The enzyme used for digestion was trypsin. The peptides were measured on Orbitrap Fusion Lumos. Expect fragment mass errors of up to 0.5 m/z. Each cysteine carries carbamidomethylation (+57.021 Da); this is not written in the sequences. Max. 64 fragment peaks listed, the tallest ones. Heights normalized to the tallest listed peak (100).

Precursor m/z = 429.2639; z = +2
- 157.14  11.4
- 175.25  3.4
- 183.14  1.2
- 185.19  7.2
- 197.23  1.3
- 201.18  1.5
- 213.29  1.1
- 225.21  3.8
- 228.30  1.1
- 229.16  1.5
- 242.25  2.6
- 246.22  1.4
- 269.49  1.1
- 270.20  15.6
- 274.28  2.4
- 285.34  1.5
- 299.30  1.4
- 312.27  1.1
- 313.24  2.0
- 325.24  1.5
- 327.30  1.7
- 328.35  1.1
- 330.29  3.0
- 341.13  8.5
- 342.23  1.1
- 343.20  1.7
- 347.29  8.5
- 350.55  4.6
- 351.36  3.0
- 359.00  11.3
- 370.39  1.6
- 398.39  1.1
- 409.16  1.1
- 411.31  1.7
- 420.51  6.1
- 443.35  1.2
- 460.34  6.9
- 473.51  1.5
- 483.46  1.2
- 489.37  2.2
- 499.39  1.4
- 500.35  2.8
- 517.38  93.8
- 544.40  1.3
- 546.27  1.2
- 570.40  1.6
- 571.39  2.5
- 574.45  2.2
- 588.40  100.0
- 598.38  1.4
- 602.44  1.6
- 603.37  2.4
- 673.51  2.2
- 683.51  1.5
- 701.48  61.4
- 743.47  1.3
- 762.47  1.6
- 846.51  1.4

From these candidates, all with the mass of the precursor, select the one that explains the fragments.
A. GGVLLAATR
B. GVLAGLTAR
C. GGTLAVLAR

B, which is GVLAGLTAR.

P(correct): 0.99
Fragment annotation:
  157.14 b2+
  175.25 y1+
  242.25 a3+
  270.20 b3+
  313.24 a4+
  330.29 y3-NH3+
  341.13 b4+
  347.29 y3+
  420.51 prec-H2O++
  460.34 y4+
  500.35 y5-NH3+
  517.38 y5+
  571.39 y6-NH3+
  588.40 y6+
  701.48 y7+